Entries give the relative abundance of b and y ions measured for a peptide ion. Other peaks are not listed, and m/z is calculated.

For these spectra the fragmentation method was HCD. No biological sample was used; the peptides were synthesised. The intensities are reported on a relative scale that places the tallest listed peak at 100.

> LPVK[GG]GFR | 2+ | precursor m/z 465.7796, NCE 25
175.119: 2 [y1]
211.144: 7 [b2]
310.213: 3 [b3]
360.711: 5 [y5++]
379.209: 8 [y3]
409.238: 100 [y6++]
552.350: 4 [b4]
621.347: 12 [y4]
720.415: 16 [y5]
756.440: 1 [b6]
817.468: 19 [y6]

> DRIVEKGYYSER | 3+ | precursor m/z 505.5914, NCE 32
175.119: 23 [y1]
272.135: 12 [b2]
277.632: 4 [y4++]
304.162: 5 [y2]
359.164: 4 [y5++]
371.216: 2 [b6++]
385.219: 16 [b3]
387.674: 2 [y6++]
391.194: 48 [y3]
399.727: 25 [b7++]
451.722: 15 [y7++]
481.259: 13 [b8++]
484.288: 43 [b4]
516.243: 2 [y8++]
554.257: 100 [y4]
562.790: 1 [b9++]
565.777: 3 [y9++]
613.330: 65 [b5]
622.320: 3 [y10++]
670.828: 1 [b11++]
717.320: 32 [y5]
741.425: 21 [b6]
774.342: 83 [y6]
798.447: 7 [b7]
902.437: 5 [y7]
961.510: 1 [b8]
1031.479: 2 [y8]

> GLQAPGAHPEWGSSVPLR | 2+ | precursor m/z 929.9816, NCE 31
171.113: 10 [b2]
175.119: 11 [y1]
299.171: 51 [b3]
370.208: 15 [b4]
385.256: 20 [y3]
467.261: 2 [b5]
484.324: 1 [y4]
524.283: 1 [b6]
571.356: 2 [y5]
595.320: 13 [b7]
632.825: 9 [y11++]
658.388: 2 [y6]
696.855: 1 [y13++]
715.410: 13 [y7]
732.379: 41 [b8]
745.381: 85 [y14++]
780.900: 23 [y15++]
844.929: 6 [y16++]
901.489: 14 [y8]
958.474: 4 [b10]
1030.532: 6 [y9]
1127.584: 100 [y10]
1144.553: 4 [b11]
1264.643: 17 [y11]
1335.680: 2 [y12]
1392.702: 6 [y13]
1489.755: 30 [y14]
1560.792: 2 [y15]

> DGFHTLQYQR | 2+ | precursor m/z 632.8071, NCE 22
175.119: 7 [y1]
303.178: 3 [y2]
320.124: 2 [b3]
457.183: 24 [b4]
466.241: 11 [y3]
473.249: 57 [y7++]
546.783: 10 [y8++]
558.231: 15 [b5]
575.294: 100 [y9++]
594.299: 19 [y4]
671.315: 7 [b6]
707.383: 26 [y5]
799.373: 9 [b7]
808.431: 40 [y6]
945.490: 9 [y7]
962.437: 2 [b8]
1090.495: 4 [b9]

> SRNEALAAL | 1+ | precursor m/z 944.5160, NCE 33
244.140: 52 [b2]
358.183: 27 [b3]
487.226: 100 [b4]
558.263: 32 [b5]
671.347: 34 [b6]
742.384: 41 [b7]
813.421: 45 [b8]

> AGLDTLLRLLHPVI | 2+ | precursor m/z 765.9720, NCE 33
129.066: 1 [b2]
132.102: 4 [y1]
231.170: 20 [y2]
242.150: 4 [b3]
328.223: 72 [y3]
357.177: 6 [b4]
420.751: 10 [b8++]
424.279: 2 [y7++]
458.225: 4 [b5]
465.282: 9 [y4]
477.293: 5 [b9++]
571.309: 3 [b6]
587.887: 3 [y10++]
602.364: 38 [b11++]
645.401: 2 [y11++]
650.890: 10 [b12++]
700.425: 9 [b13++]
730.453: 1 [y13++]
840.494: 16 [b8]
847.551: 14 [y7]
953.578: 18 [b9]
960.635: 8 [y8]
1066.662: 60 [b10]
1073.719: 5 [y9]
1174.767: 7 [y10]
1203.721: 100 [b11]
1289.794: 6 [y11]